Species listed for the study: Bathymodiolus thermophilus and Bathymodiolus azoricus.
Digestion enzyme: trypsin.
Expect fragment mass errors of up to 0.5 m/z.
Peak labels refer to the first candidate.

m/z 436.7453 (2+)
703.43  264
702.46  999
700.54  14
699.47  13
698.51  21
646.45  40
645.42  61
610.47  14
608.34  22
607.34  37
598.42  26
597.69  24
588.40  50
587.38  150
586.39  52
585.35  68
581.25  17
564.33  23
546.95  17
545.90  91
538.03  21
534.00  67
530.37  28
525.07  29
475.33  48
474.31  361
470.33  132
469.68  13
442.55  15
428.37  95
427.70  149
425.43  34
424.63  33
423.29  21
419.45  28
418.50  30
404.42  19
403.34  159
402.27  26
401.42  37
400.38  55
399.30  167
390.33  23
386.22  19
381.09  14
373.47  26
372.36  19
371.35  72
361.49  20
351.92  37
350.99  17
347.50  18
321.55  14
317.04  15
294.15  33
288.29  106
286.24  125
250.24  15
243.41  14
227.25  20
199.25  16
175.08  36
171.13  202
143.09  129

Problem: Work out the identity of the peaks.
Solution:
288.29	y2 +IR
403.34	y3 +D
474.31	y4 +A
587.38	y5 +L
702.46	y6 +D
171.13	b2 +AV
286.24	b3 +D
399.30	b4 +L
470.33	b5 +A
585.35	b6 +D
698.51	b7 +I
143.09	a2
427.70	precursor-H2O++
400.38	b4 13C
404.42	y3 13C
475.33	y4 13C
588.40	y5 13C
703.43	y6 13C

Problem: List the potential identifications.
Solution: AVDLADIR - 0.99

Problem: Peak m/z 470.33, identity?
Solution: What appears at m/z 470.33 is b5, namely the first 5 residues (AVDLA), charge 1+.

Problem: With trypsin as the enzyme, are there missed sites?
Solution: Missed cleavages: none.